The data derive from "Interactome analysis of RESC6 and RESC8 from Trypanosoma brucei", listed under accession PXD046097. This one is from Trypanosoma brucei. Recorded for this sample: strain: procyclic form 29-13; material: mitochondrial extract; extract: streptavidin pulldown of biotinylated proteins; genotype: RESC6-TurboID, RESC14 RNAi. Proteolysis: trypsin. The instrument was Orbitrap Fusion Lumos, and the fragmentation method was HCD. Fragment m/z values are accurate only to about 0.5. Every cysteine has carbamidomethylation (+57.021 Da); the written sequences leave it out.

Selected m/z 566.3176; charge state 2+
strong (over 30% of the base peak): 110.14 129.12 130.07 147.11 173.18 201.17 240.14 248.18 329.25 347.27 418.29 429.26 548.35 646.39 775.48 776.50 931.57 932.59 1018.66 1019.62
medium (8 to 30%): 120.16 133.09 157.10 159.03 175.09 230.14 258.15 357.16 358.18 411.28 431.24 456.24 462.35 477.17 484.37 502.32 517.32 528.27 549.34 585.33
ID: LSGVEEVAVTK
Confidence in the match: 99%
Close rivals: n/a
Modified residues: none
Molecular formula: C49H86N12O18
Calculated mass: 1130.6183 Da
Error: +2.1 ppm
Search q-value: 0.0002
Organism: Trypanosoma brucei
Observed mass: 1130.621 Da
Residues the ladder does not order: none
Explained peaks: y1 +K at 147.11; y2 +T at 248.18; y3 +V at 347.27; y4 +A at 418.29; y5 +V at 517.32; y6 +E at 646.39; y7 +E at 775.48; y9 +GV at 931.57; y10 +S at 1018.66; b2 +LS at 201.17; b3 +G at 258.15; b4 +V at 357.16; y1-18 at 129.12; b3-18 at 240.14; a2 at 173.18; a3 or y2-18 at 230.14; a4 or y3-18 at 329.25; y7 M+1 at 776.50; y9 M+1 at 932.59; y10 M+1 at 1019.62